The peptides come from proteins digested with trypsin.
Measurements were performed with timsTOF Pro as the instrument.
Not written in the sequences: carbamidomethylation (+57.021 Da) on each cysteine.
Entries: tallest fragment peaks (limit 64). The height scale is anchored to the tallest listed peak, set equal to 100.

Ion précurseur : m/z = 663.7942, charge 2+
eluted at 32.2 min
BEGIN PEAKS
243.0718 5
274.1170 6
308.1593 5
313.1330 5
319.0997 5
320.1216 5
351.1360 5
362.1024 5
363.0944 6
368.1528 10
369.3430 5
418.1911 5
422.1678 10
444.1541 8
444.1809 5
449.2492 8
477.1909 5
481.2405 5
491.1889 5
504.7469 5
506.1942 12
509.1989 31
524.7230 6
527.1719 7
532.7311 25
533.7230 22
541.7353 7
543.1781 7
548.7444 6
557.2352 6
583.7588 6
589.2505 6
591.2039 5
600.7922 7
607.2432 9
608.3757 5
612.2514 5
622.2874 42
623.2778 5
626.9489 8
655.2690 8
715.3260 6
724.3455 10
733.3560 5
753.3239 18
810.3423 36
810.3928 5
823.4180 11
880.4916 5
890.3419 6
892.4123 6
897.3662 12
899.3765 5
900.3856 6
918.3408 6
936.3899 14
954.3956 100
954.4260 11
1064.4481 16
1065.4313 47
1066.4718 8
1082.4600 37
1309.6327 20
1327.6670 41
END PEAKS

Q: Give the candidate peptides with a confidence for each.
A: LMQGSGMLSCDK, probability 99%

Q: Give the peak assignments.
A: {"y(9)": 954.3956, "y(10)-NH3": 1065.4313, "y(5)": 622.2874, "y(10)": 1082.4600, "y(7)": 810.3423, "y(4)": 509.1989, "y(10)-H2O 2+": 532.7311, "y(6)": 753.3239, "y(10)-H2O": 1064.4481, "y(9)-H2O": 936.3899, "y(8)": 897.3662, "y(3)": 422.1678, "y(6)-H2O 2+": 368.1528, "y(11) 2+": 607.2432, "p-NH3 2+": 655.2690, "y(10) 2+": 541.7353, "internal SCD": 363.0944, "b(6)-NH3": 557.2352, "y(4)-H2O": 491.1889}

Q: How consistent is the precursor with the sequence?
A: Error -3.0 ppm vs. calculated m/z 663.7962.

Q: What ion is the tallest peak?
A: The peak at m/z 954.3956 belongs to y(9), i.e. the last 9 residues (GSGMLSCDK), charge 1+.

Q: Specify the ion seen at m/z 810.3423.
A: At m/z 810.3423 the ion is y(7), which denotes the last 7 residues (GMLSCDK), charge 1+.

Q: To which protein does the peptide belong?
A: Alpha-2-macroglobulin-like (LOC116038854, A0A8C9Y2E2, Sander lucioperca), residues 458 to 469.